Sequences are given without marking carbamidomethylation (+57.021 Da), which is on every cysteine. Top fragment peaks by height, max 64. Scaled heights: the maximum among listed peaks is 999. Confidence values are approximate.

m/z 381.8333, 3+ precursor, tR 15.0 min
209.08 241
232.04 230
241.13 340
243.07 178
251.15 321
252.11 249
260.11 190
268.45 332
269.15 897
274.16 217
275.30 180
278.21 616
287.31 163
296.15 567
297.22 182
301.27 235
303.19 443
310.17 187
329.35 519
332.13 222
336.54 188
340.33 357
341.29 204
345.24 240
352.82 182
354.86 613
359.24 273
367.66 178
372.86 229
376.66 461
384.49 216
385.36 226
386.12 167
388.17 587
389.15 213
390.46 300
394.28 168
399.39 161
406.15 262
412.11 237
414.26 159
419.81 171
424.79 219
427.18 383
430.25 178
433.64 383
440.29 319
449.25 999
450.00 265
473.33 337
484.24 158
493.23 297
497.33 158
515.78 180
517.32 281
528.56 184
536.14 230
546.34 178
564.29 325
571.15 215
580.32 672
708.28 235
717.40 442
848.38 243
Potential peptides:
* SAHMHMGNMK [0.99]
Formula: C45H74N16O13S3 | Calculated mass: 1142.4783 Da | Share of listed intensity explained: 33% | Backbone bonds with an ion: 7 of 9 | Residues the ladder does not order: S1-A2, M9-K10
Ions assigned: y2 = 278.21, b3 = 296.15, y8^3+ = 329.35, y6^2+ = 359.24, b7^2+ = 376.66, y7^2+ or b8-18^2+ = 424.79, b4 = 427.18, b8^2+ = 433.64, y4 = 449.25, y8^2+ = 493.23, b5 = 564.29, y5 = 580.32, y6 = 717.40, y7 = 848.38

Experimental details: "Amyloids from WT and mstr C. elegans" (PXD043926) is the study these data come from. The sample was taken from Caenorhabditis elegans. The sample: strain: N2; genotype: wild type; material: whole worms; time: young adult; extract: amyloid enrichment (water-recovered, NaCl-precipitated insoluble fraction). The enzyme used for digestion was trypsin. The instrument in this experiment was Orbitrap Fusion Lumos; ions were fragmented by HCD. Fragment m/z values are accurate only to about 0.5.